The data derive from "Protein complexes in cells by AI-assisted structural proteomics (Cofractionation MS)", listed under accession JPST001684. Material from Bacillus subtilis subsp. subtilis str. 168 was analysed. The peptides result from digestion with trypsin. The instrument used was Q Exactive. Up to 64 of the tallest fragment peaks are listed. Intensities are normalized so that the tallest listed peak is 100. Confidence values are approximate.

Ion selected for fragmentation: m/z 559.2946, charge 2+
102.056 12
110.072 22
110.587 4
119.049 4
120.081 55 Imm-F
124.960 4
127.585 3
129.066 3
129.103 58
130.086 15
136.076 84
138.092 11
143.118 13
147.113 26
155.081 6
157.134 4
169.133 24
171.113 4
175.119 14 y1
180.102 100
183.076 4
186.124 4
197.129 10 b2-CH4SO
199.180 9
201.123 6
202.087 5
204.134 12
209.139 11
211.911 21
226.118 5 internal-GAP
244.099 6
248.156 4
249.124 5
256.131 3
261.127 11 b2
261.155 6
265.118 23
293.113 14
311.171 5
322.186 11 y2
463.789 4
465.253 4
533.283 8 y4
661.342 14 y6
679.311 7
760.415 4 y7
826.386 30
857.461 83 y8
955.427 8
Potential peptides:
- IM[Oxidation]PVGAPNFR | 99%
PTMs: oxidation on M2
Calculated monoisotopic mass: 1116.5750 Da
Protein match: Enolase (eno, P37869)
Residues: 167-176
Cleavage: one end was not made by the enzyme
Order not fixed by the main ion series: I1-M2, G5-A6, P7-N8